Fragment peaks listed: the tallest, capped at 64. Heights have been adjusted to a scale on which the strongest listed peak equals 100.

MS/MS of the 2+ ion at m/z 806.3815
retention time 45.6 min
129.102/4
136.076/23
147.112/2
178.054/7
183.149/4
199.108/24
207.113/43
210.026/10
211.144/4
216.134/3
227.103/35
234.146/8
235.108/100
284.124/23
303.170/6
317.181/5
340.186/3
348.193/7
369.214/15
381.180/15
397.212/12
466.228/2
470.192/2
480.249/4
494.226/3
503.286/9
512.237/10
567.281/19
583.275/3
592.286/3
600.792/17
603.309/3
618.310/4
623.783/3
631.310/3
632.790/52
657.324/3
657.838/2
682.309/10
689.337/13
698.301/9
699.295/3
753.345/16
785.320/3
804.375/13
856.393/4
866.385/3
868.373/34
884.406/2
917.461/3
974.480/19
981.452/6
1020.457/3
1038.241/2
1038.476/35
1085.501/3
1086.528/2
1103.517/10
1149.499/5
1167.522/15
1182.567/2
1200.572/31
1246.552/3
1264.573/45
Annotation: 147.112 = y1 +K | 234.146 = y2 +S | 381.180 = y3 +M(ox) | 480.249 = y4 +V | 567.281 = y5 +S | 682.309 = y6 +D | 753.345 = y7 +A | 868.373 = y8 +D | 981.452 = y9 +I | 1038.476 = y10 +G | 1167.522 = y11 +E | 1264.573 = y12 +P | 632.790 = y12(2+) | 689.337 = y13(2+) +L | 235.108 = b2 +YA | 348.193 = b3 +L | 631.310 = b6 +PEG | 129.102 = y1-H2O | 216.134 = y2-H2O | 317.181 = y3-CH4SO | 503.286 = y5-CH4SO | 618.310 = y6-CH4SO | 804.375 = y8-CH4SO | 917.461 = y9-CH4SO | 974.480 = y10-CH4SO | 1020.457 = y10-H2O | 1103.517 = y11-CH4SO | 1149.499 = y11-H2O | 1200.572 = y12-CH4SO | 1246.552 = y12-H2O | 600.792 = y12-CH4SO(2+) | 623.783 = y12-H2O(2+) | 207.113 = a2 | 183.149 = internal LP-CO | 199.108 = internal PE-CO | 211.144 = internal LP | 227.103 = internal PE | 284.124 = internal PEG | 340.186 = internal LPE | 397.212 = internal LPEG | 512.237 = internal PEGID | 583.275 = internal PEGIDA | 136.076 = imm. Y
Assignment: YALPEGIDADSVM(ox)SK
Conf.: 0.99
Modified residues: oxidation on M13
Theoretical neutral mass: 1610.7498 Da
Matched intensity: 89%
Bonds covered: 13 of 14
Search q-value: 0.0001
Observed mass: 1610.748 Da
Order taken from the database: Y1-A2

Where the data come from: Digestion of the proteins employed trypsin. MS2 spectra: HCD, acquired on Q Exactive.